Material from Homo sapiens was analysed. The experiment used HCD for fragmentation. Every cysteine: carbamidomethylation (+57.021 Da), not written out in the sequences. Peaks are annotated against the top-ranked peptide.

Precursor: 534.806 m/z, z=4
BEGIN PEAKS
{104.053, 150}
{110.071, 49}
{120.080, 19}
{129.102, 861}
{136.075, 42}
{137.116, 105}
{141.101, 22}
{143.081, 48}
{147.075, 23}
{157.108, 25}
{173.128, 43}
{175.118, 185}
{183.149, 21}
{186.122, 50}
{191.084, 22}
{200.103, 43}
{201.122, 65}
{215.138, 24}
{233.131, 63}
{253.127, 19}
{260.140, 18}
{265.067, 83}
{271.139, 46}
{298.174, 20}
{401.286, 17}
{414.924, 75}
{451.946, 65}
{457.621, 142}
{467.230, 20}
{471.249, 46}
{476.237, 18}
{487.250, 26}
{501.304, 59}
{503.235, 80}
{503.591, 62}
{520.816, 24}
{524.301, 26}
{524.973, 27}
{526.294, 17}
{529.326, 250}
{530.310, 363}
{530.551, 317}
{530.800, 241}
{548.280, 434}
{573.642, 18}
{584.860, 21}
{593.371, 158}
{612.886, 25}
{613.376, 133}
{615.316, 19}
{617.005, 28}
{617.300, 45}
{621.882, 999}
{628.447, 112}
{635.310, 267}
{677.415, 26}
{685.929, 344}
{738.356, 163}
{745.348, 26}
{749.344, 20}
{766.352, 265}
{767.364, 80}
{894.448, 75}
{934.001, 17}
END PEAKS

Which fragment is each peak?
m/z 175.118: y1
m/z 401.286: y3
m/z 628.447: y5
m/z 529.326: y9²⁺
m/z 593.371: y10²⁺
m/z 621.882: y11²⁺
m/z 414.924: y11³⁺
m/z 685.929: y12²⁺
m/z 457.621: y12³⁺
m/z 501.304: y13³⁺
m/z 530.310: y14³⁺
m/z 934.001: y16²⁺
m/z 548.280: b4
m/z 635.310: b5
m/z 766.352: b6
m/z 894.448: b7
m/z 476.237: b8²⁺
m/z 503.591: b13³⁺
m/z 617.005: b16³⁺
m/z 157.108: y1-H2O
m/z 520.816: y9-NH3²⁺
m/z 584.860: y10-NH3²⁺
m/z 677.415: y12-NH3²⁺
m/z 617.300: b5-H2O
m/z 467.230: b8-H2O²⁺
m/z 738.356: a6
m/z 530.551: precursor-NH3⁴⁺
m/z 186.122: int(KG)
m/z 260.140: int(MK)
m/z 104.053: immonium M
m/z 136.075: immonium Y
m/z 530.800: precursor-NH3⁴⁺ 13C

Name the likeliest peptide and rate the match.
RLYDSMKGKGTRDKVLIR
Chance of being right: 0.99
Other possibilities: nothing close

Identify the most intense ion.
Assignment for m/z 621.882: y11²⁺, i.e. the last 11 residues (GKGTRDKVLIR), charge 2+.

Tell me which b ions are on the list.
b4, b5, b6, b7, b8, b13 and b16.

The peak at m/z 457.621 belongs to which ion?
For m/z 457.621, the assignment is y12³⁺: the last 12 residues (KGKGTRDKVLIR), charge 3+.

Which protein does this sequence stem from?
Annexin A2 (ANXA2, P07355), residues 273 to 290.